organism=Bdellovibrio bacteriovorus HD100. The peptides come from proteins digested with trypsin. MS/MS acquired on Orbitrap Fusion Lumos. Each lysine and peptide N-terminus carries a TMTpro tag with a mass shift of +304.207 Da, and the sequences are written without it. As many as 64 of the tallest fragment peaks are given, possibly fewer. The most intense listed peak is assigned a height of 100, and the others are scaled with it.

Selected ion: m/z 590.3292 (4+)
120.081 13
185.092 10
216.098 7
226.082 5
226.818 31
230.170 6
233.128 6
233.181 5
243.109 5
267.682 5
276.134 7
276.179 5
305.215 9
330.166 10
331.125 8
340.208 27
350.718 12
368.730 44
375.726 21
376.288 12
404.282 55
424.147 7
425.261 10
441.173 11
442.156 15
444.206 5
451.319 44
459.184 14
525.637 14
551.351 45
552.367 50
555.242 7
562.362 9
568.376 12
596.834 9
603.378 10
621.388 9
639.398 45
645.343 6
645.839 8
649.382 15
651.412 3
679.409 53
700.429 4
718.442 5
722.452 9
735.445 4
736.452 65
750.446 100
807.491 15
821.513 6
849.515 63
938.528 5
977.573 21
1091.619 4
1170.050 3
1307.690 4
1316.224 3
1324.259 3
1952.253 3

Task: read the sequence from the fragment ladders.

The uncharged mass of the precursor at m/z 590.3292 (4+) is 2357.288 Da.

The y ladder begins at 19.018 (water plus a proton) and is read from the C-terminus:
y1 451.319: +432.301 = K(+304.21)
y2 552.367: +101.048 = T
y3 639.398: +87.031 = S
y4 736.452: +97.054 = P
y5 807.491: +71.039 = A
y6 938.528: +131.037 = M
Between the last y ion and the whole peptide (MH+): 1419.77 = an unread stretch

Series: b; read from: N-terminus; start: a proton (1.007):
b1 404.282: +403.275 = V with the terminal +304.21
b2 551.351: +147.069 = F
b3 679.409: +128.058 = Q
b4 750.446: +71.037 = A
b5 849.515: +99.069 = V
b6 977.573: +128.058 = Q
b7 1091.619: +114.046 = N
b9 1307.690: +216.071 = perhaps D + T, or E + S (order unknown)

Across the two ladders, b 1307.690 to the complement of y 938.528: 113.08 = L/I

The steps fix VFQAVQN{216.071}LMAPSTK, where a mass stands for residues that they leave open. Leu and Ile weigh the same, so both are written L.

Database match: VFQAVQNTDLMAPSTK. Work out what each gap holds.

- TD: calculated 216.075, observed 216.071
The whole peptide comes to 2357.291 Da, against 2357.288 measured.

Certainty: confident, 99%
Matched peaks: 120.081 [immonium F], 185.092 [int PS], 216.098 [int NT], 243.109 [int QN], 267.682 [y2-18(2+)], 276.134 [int FQ], 305.215 [tag ion], 330.166 [int TDL], 331.125 [int NTD], 368.730 [y4(2+)], 376.288 [a1], 404.282 [b1], 444.206 [int NTDL], 451.319 [y1], 459.184 [int QNTD], 551.351 [b2], 552.367 [y2], 621.388 [y3-18], 639.398 [y3], 651.412 [a3], 679.409 [b3], 718.442 [y4-18], 722.452 [a4], 736.452 [y4], 750.446 [b4], 807.491 [y5], 849.515 [b5], 938.528 [y6], 977.573 [b6], 1091.619 [b7], 1307.690 [b9]